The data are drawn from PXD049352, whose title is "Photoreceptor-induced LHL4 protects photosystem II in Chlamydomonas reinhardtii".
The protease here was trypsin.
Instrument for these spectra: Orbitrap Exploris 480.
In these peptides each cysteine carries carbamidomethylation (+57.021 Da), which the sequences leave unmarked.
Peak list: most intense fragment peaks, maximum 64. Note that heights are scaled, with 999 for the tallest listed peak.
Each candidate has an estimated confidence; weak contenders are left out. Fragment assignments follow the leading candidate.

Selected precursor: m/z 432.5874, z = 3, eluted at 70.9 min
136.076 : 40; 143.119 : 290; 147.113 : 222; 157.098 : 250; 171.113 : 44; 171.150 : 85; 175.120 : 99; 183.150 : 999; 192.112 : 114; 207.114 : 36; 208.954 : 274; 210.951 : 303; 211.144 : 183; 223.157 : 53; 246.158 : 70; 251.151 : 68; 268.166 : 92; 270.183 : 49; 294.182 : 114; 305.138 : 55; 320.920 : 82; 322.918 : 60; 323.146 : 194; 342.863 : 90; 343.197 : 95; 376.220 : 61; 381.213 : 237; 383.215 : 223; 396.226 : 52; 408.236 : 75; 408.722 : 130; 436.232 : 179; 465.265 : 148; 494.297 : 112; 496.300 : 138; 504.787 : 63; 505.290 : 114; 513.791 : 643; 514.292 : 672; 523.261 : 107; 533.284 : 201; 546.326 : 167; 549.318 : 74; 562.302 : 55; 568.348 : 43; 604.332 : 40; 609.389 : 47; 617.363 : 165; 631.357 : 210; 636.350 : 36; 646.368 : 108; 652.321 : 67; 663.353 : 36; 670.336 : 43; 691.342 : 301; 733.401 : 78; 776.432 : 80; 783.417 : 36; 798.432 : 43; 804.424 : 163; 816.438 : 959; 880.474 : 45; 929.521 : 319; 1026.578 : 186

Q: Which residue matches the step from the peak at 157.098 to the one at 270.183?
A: The step is 113.085; leucine or isoleucine (L/I) has residue mass 113.084 and matches it.

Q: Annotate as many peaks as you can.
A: y_1 (147.113), b_2 (157.098), internal-GLP (268.166), b_3 (270.183), y_2 (294.182), internal-GQH (323.146), y_9 3+ (342.863), y_9 3+ iso1 (343.197), y_3 (381.213), internal-PIGQ (396.226), y_7 2+ (408.722), internal-IGQH (436.232), y_8 2+ (465.265), y_4 (494.297), y_9-H2O 2+ (504.787), y_9 2+ (513.791), y_9 2+ iso1 (514.292), internal-PIGQH (533.284), y_5 (631.357), internal-PIGQHI (646.368), y_7-H2O (798.432), y_7 (816.438), y_8 (929.521), y_9 (1026.578)

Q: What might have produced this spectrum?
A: VGLPIGQHISFK (confidence 99%)